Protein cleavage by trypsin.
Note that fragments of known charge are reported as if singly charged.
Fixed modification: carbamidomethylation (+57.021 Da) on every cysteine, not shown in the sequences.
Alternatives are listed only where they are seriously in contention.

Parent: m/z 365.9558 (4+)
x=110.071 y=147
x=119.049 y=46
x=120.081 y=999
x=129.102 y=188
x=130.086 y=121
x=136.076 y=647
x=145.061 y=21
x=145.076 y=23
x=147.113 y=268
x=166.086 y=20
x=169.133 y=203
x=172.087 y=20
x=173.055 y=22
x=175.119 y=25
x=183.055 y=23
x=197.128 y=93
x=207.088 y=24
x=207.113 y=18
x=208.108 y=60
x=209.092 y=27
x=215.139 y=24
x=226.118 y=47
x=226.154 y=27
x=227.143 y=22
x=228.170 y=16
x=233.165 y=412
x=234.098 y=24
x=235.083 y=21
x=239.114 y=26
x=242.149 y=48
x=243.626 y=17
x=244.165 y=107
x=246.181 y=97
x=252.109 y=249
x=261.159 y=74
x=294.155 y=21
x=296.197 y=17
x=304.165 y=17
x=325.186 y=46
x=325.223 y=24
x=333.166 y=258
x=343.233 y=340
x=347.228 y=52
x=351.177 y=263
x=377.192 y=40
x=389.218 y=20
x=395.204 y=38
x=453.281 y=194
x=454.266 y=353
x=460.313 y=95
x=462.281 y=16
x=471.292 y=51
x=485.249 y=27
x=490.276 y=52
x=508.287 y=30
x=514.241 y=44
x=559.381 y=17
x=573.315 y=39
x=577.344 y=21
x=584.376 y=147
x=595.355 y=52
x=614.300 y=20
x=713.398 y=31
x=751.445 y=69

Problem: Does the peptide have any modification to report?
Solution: None.

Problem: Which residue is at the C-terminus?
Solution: That is lysine (K).

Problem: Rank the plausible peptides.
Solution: HNVYPVGVHTLPK
ID confidence: high

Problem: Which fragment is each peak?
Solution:
immonium H 110.071
y1-H2O 129.102
y1-NH3 130.086
immonium Y 136.076
y1 147.113
y2-H2O 226.154
b2-H2O 234.098
b2-NH3 235.083
y2 244.165
b2 252.109
int(GVH) 294.155
b3-H2O 333.166
b3 351.177
int(GVHT) 395.204
int(PVGVH) 490.276
b4 514.241
y5-H2O 577.344
y5 595.355
y7 751.445

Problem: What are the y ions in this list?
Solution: y1, y2, y5 and y7.

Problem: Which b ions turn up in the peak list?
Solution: b2, b3 and b4.

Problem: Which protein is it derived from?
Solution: Adenosylhomocysteinase (LOC118273496, A0A2H1VCY7, Spodoptera frugiperda), residues 374 to 386.

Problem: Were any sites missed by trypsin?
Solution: No site was missed.